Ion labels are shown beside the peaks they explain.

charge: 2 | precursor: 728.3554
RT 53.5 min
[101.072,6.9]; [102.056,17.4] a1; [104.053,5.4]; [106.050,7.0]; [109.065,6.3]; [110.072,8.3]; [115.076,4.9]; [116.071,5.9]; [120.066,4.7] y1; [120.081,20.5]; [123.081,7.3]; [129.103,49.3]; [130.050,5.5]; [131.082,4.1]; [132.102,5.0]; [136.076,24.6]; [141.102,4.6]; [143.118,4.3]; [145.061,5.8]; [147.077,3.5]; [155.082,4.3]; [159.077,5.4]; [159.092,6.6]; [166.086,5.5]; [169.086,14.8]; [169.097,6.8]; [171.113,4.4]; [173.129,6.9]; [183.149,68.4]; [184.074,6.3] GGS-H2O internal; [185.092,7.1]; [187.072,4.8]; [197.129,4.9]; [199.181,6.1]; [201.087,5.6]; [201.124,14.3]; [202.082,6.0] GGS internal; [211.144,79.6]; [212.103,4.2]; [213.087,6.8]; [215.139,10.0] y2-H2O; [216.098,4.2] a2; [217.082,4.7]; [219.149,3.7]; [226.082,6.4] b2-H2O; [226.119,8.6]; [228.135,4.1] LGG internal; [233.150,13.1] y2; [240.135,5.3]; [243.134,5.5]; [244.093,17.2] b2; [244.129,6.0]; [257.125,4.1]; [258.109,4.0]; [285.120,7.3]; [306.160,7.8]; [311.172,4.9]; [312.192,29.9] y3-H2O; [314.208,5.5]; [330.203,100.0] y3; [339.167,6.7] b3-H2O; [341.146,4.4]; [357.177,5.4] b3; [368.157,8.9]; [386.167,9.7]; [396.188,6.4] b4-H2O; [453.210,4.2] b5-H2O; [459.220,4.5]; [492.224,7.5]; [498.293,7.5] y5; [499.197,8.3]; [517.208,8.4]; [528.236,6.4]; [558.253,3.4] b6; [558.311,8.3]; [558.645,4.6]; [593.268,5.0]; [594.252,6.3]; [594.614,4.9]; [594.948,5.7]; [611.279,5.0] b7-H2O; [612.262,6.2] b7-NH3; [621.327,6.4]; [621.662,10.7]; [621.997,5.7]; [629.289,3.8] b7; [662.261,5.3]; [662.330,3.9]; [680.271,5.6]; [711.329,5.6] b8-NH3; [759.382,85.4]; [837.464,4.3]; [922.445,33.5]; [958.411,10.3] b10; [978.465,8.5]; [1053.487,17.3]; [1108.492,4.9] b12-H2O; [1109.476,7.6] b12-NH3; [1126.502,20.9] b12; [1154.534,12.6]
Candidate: ENLGGSAVDDPAPLT
Posterior probability: 99%
Organism: Mus musculus
Observed mass: 1454.696 Da

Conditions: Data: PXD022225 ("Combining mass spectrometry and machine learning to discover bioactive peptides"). The sample was sourced from Mus musculus. The sample: material: brain; strain: C57BL/KS; genotype: Lepr db/+; health: lean control; time: age 15 weeks. No protease was added before measurement. Fragmented by HCD.